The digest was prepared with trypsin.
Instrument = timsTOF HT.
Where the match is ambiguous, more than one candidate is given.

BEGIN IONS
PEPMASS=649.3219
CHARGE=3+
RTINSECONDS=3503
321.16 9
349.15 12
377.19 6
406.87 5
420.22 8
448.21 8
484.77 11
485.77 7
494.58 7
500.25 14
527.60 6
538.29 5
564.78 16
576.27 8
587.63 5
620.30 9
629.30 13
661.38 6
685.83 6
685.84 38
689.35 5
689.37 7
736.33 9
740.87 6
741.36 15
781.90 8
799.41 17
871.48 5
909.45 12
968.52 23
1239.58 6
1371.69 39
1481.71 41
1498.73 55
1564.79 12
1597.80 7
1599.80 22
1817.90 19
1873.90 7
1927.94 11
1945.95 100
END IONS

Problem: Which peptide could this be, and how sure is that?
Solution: AGGYVQLEC(cam)PPHVVEYK (99%)

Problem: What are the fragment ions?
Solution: 538.29 y4; 871.48 y7; 968.52 y8; 484.77 y8(2+); 564.78 y9(2+); 629.30 y10(2+); 685.84 y11(2+); 1498.73 y12; 1597.80 y13; 799.41 y13(2+); 587.63 y14(3+); 1817.90 y15; 909.45 y15(2+); 349.15 b4; 448.21 b5; 576.27 b6; 689.37 b7; 1239.58 y10-H2O; 620.30 y10-H2O(2+); 1481.71 y12-NH3; 740.87 y12-H2O(2+); 741.36 y12-NH3(2+); 321.16 a4; 420.22 a5; 1945.95 prec; 377.19 internal GGYV